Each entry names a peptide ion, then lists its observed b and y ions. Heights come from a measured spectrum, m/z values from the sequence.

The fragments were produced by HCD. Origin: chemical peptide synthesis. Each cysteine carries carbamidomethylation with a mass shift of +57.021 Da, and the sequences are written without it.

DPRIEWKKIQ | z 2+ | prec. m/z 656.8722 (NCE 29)
147.076   152 <y1>, 260.160   44 <y2>, 388.255   20 <y3>, 516.350   4 <y4>, 527.296   10 <b8^2+>,
583.838   20 <b9^2+>, 599.359   999 <y9^2+>, 611.315   3 <b5>, 702.430   4 <y5>, 797.394   3 <b6>,
925.489   5 <b7>

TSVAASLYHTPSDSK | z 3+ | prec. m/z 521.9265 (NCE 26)
147.113   15 <y1>, 189.087   259 <b2>, 234.145   206 <y2>, 288.155   54 <b3>, 349.172   6 <y3>,
359.193   38 <b4>, 386.185   18 <y7^2+>, 430.230   5 <b5>, 436.204   4 <y4>, 465.738   3 <b9^2+>,
467.717   27 <y8^2+>, 516.261   57 <b10^2+>, 517.262   3 <b6>, 524.259   25 <y9^2+>, 533.257   81 <y5>,
567.775   158 <y10^2+>, 603.293   385 <y11^2+>, 634.304   68 <y6>, 638.812   999 <y12^2+>, 665.817   2 <b13^2+>,
688.346   809 <y13^2+>, 731.862   200 <y14^2+>, 771.363   76 <y7>, 930.468   4 <b9>, 934.427   53 <y8>,
1047.510   13 <y9>, 1134.543   18 <y10>, 1205.580   6 <y11>, 1276.617   4 <y12>

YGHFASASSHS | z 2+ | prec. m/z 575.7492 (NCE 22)
106.050   1 <y1>, 221.092   1 <b2>, 243.109   13 <y2>, 330.141   4 <y3>, 358.151   50 <b3>,
417.173   7 <y4>, 465.707   169 <y9^2+>, 488.210   8 <y5>, 494.218   22 <y10^2+>, 505.219   29 <b4>,
523.228   63 <b10^2+>, 575.242   49 <y6>, 576.257   999 <b5>, 646.279   44 <y7>, 663.289   5 <b6>,
734.326   5 <b7>, 793.348   41 <y8>, 821.358   3 <b8>, 908.390   8 <b9>, 930.406   2 <y9>

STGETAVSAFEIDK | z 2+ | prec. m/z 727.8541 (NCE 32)
147.113   183 <y1>, 189.087   542 <b2>, 246.108   140 <b3>, 262.140   470 <y2>, 375.151   199 <b4>,
375.224   424 <y3>, 454.740   13 <y8^2+>, 476.199   73 <b5>, 504.266   321 <y4>, 547.236   102 <b6>,
605.304   51 <y11^2+>, 646.304   37 <b7>, 651.335   307 <y5>, 684.338   11 <y13^2+>, 722.372   274 <y6>,
733.336   7 <b8>, 804.373   5 <b9>, 809.404   999 <y7>, 908.472   598 <y8>, 979.509   417 <y9>,
1080.557   419 <y10>, 1209.600   50 <y11>, 1266.621   211 <y12>

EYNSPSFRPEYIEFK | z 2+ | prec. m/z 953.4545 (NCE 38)
147.113   787 <y1>, 293.113   376 <b2>, 294.181   999 <y2>, 407.156   129 <b3>, 423.224   138 <y3>,
494.188   61 <b4>, 536.308   75 <y4>, 706.864   44 <y11^2+>, 925.467   93 <y7>, 981.442   124 <b8>,
1078.495   112 <b9>, 1081.568   41 <y8>, 1207.538   426 <b10>, 1315.668   86 <y10>, 1370.601   148 <b11>,
1412.721   374 <y11>, 1483.685   122 <b12>, 1499.753   150 <y12>, 1612.728   183 <b13>

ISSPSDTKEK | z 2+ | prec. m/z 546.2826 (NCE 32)
147.113   296 <y1>, 201.123   145 <b2>, 402.709   999 <y7^2+>, 446.225   529 <y8^2+>, 489.741   104 <y9^2+>,
505.298   128 <y4>, 707.357   275 <y6>, 804.410   759 <y7>, 891.442   520 <y8>, 978.474   566 <y9>

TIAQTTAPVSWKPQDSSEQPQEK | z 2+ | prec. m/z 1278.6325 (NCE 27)
215.139   51 <b2>, 276.155   79 <y2>, 414.235   99 <b4>, 501.267   992 <y4>, 515.282   98 <b5>,
629.325   130 <y5>, 687.367   142 <b7>, 758.368   58 <y6>, 845.400   60 <y7>, 932.432   411 <y8>,
935.453   191 <y16^2+>, 970.971   132 <y17^2+>, 1021.495   109 <y18^2+>, 1072.019   96 <y19^2+>, 1171.567   309 <y21^2+>,
1205.580   95 <b22^2+>, 1272.570   999 <y11>, 1284.695   115 <b12>, 1400.665   203 <y12>, 1586.745   84 <y13>,
1624.833   194 <b15>, 1673.777   160 <y14>, 1869.898   517 <y16>, 1927.940   87 <b18>

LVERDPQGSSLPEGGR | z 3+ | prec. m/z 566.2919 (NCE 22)
175.119   8 <y1>, 213.160   111 <b2>, 258.132   289 <y5^2+>, 289.162   22 <y3>, 314.674   43 <y6^2+>,
342.202   6 <b3>, 355.695   5 <b6^2+>, 358.190   6 <y7^2+>, 401.706   15 <y8^2+>, 418.204   22 <y4>,
419.725   109 <b7^2+>, 430.217   12 <y9^2+>, 448.235   55 <b8^2+>, 491.751   93 <b9^2+>, 515.257   999 <y5>,
535.267   137 <b10^2+>, 542.773   89 <y11^2+>, 591.809   93 <b11^2+>, 600.286   7 <y12^2+>, 613.330   55 <b5>,
628.341   65 <y6>, 678.337   31 <y13^2+>, 704.857   7 <b13^2+>, 710.383   5 <b6>, 715.373   97 <y7>,
733.368   49 <b14^2+>, 742.858   419 <y14^2+>, 792.392   67 <y15^2+>, 802.405   32 <y8>, 838.442   36 <b7>,
859.427   116 <y9>, 895.463   21 <b8>, 982.495   24 <b9>, 1069.527   57 <b10>, 1084.538   5 <y11>,
1182.611   73 <b11>

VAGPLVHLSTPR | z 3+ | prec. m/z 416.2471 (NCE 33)
171.113   420 <b2>, 175.119   486 <y1>, 355.701   374 <y6^2+>, 373.219   100 <y3>, 405.235   174 <y7^2+>,
460.251   261 <y4>, 510.303   220 <y9^2+>, 538.814   246 <y10^2+>, 573.336   518 <y5>, 574.333   335 <y11^2+>,
710.394   999 <y6>, 809.463   357 <y7>, 922.547   154 <y8>